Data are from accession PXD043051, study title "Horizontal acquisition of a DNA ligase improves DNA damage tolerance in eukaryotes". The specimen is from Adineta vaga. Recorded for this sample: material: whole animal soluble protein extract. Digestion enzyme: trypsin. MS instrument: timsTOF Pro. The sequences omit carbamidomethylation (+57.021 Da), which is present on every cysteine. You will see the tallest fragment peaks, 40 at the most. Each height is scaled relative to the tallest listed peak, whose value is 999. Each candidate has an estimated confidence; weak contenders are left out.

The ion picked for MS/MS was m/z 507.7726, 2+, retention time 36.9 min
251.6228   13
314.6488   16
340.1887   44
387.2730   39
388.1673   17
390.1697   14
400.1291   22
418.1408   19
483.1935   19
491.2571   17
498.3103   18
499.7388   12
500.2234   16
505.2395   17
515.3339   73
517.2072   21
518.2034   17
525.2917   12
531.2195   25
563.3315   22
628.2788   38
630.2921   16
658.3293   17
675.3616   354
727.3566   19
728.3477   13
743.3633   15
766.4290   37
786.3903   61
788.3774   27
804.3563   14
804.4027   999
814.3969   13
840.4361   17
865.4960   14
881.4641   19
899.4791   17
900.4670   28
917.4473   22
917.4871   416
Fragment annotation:
387.2730: y(3)
515.3339: y(4)
675.3616: y(5)
804.4027: y(6)
917.4871: y(7)
340.1887: b(3)
500.2234: b(4)
628.2788: b(5)
727.3566: b(6)
840.4361: b(7)
498.3103: y(4)-NH3
658.3293: y(5)-NH3
786.3903: y(6)-H2O
899.4791: y(7)-H2O
900.4670: y(7)-NH3
388.1673: int. CQV
400.1291: int. ECQ-H2O
418.1408: int. ECQ
517.2072: int. ECQV
Likeliest peptide: PIECQVIR (confidence 99%)
PTMs: only the fixed ones
Chemical formula: C43H75N13O13S
Theoretical neutral mass: 1013.5328 Da
Precursor mass error: -2.1 ppm
Backbone bonds with an ion: 7 of 7
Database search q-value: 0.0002
Residues the ladder does not order: none